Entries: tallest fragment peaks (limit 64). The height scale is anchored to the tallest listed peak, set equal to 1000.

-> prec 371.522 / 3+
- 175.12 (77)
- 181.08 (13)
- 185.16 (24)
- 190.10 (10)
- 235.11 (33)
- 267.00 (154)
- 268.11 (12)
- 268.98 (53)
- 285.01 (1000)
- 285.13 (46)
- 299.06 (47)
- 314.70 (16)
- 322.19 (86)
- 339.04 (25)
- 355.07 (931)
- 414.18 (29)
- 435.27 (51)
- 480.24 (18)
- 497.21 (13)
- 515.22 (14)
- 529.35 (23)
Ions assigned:
175.12 → y1 +R
322.19 → y2 +F
435.27 → y3 +L
285.13 → b2 +FH
414.18 → b3 +E
515.22 → b4 +T
497.21 → b4-H2O
Interpretation: FHETYLFR, probable
Modified residues: none | Molecular formula: C54H73N13O13 | Explained intensity: 12% | Backbone bonds with an ion: 6 of 7 | Precursor neutral mass: 1111.544 Da | Stretches of unproven order: F1-H2

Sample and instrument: The sample was sourced from Mustela nigripes. Semen from wild and captive black-footed ferrets kept on different diets (wild prairie dog diet, control horsemeat diet, vitamin E supplemented diet, carcass diet) was profiled by proteomics and transcriptomics to explore links between diet, captivity and fertility. For proteomics, semen from animals of the same diet group was pooled because protein amounts were small. Sample details: material: semen (pooled by diet group); method: C18 nanoLC 60 min, Orbitrap Exploris 480, data-dependent acquisition. Digestion: trypsin.